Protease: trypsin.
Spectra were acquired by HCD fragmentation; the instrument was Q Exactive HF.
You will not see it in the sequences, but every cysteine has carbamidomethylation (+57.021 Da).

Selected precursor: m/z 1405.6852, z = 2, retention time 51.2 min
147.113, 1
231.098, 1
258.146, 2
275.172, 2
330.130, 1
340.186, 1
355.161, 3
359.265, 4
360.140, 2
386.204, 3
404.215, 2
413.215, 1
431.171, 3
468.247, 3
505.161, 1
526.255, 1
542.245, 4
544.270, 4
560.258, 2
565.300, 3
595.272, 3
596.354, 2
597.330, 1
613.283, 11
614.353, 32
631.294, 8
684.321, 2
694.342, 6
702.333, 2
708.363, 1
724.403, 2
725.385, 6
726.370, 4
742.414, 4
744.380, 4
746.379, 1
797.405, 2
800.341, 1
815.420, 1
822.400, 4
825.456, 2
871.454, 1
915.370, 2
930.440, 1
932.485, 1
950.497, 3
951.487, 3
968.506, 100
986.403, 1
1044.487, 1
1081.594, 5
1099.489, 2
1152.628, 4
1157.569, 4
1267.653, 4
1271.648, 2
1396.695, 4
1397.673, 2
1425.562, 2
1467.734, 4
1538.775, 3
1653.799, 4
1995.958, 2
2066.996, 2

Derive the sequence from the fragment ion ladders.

A neutral mass of 2809.356 Da follows from the precursor at m/z 1405.6852 with charge 2+.

y-ion ladder, read starting at the C-terminus, from H2O plus a proton (19.018):
y1 147.113: +128.095 = K
y2 275.172: +128.059 = Q
y3 404.215: +129.043 = E
y5 614.353: +210.138 = possibly L/I + P
y6 742.414: +128.061 = Q
y7 871.454: +129.040 = E
y8 968.506: +97.052 = P
y9 1081.594: +113.088 = L/I
y10 1152.628: +71.034 = A
y11 1267.653: +115.025 = D
y12 1396.695: +129.042 = E
y13 1467.734: +71.039 = A
y14 1538.775: +71.041 = A
y15 1653.799: +115.024 = D
y(n) 1995.958: +342.159 = unidentified residues
y(n) 2066.996: +71.038 = A
Subtract the last y ion from the whole peptide (MH+): 743.37 = unidentified residues

b series | from N-terminus | start H+ (1.007):
b(n) 560.258: +559.251 = unidentified residues
b(n) 631.294: +71.036 = A
b(n) 744.380: +113.086 = L/I
b(n) 815.420: +71.040 = A
b(n) 930.440: +115.020 = D
b(n) 1044.487: +114.047 = N
b(n) 1157.569: +113.082 = L/I

Sequence with mass gaps: <559.251>ALADNLDAAEDALPEQ<210.138>EQK. L = Leu or Ile.

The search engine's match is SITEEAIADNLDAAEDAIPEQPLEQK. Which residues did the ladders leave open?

559.251 = SITEE (calculated 559.249)
210.138 = PL (calculated 210.137)
Peptide mass: 2809.351 Da (calculated).

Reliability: confident, 99%
Matched peaks:
147.113,y1
231.098,internal TE
258.146,y2-NH3
275.172,y2
330.130,internal EEA
340.186,internal IPE
355.161,internal PEQ
360.140,internal TEE
386.204,y3-H2O
404.215,y3
468.247,internal IPEQ
542.245,b5-H2O
560.258,b5
565.300,internal PEQPL
597.330,y5-NH3
613.283,b6-H2O
614.353,y5
631.294,b6
694.342,internal PEQPLE
724.403,y6-H2O
725.385,y6-NH3
726.370,b7-H2O
742.414,y6
744.380,b7
797.405,b8-H2O
815.420,b8
871.454,y7
930.440,b9
950.497,y8-H2O
951.487,y8-NH3
968.506,y8
1044.487,b10
1081.594,y9
1152.628,y10
1157.569,b11
1267.653,y11
1396.695,y12
1467.734,y13
1538.775,y14
1653.799,y15
1995.958,y18
2066.996,y19